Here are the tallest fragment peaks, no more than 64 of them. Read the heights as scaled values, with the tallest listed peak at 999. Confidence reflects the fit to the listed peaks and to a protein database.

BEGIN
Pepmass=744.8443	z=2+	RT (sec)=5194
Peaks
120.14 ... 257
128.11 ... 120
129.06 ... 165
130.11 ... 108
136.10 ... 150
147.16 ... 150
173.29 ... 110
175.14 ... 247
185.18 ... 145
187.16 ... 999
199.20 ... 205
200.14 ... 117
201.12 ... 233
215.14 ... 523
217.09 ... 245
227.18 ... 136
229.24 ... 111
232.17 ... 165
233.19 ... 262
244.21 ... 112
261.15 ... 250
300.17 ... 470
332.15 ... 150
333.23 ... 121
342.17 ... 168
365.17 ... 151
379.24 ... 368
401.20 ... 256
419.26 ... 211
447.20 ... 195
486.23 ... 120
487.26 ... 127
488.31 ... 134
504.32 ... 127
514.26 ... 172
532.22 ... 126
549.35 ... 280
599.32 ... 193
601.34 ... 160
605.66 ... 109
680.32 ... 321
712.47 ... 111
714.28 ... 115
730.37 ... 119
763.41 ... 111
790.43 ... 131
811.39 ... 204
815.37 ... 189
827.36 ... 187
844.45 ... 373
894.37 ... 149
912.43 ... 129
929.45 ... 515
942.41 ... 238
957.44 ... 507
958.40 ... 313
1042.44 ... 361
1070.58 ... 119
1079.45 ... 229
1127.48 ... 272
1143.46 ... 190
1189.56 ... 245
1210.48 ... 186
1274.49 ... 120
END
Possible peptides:
1. TLM[Oxidation]GQMMMGIFGR	uncertain
2. TLMGQMM[Oxidation]MGIFGR	outside chance
3. TLMGQM[Oxidation]MMGIFGR	outside chance
Species: Salmonella phage
Precursor neutral mass: 1487.674 Da
Explained peaks (best match): 187.16 = a2, 215.14 = b2, 379.24 = y3, 680.32 = y6, 549.35 = y5, 1127.48 = y10, 120.14 = immonium F, 401.20 = b4-H2O, 175.14 = y1, 942.41 = y8, 419.26 = b4, 811.39 = y7, 232.17 = y2, 912.43 = a8, 1274.49 = y11, 1070.58 = y9

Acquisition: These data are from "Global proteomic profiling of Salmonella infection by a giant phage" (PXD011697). In terms of species, the sample is from Salmonella phage SPN3US. Conditions of this sample: material: cells; medium: M9CA medium with glucose. Protein digestion was performed with trypsin. Instrument used: Orbitrap Fusion Lumos. Fragment tolerance: 0.5 m/z.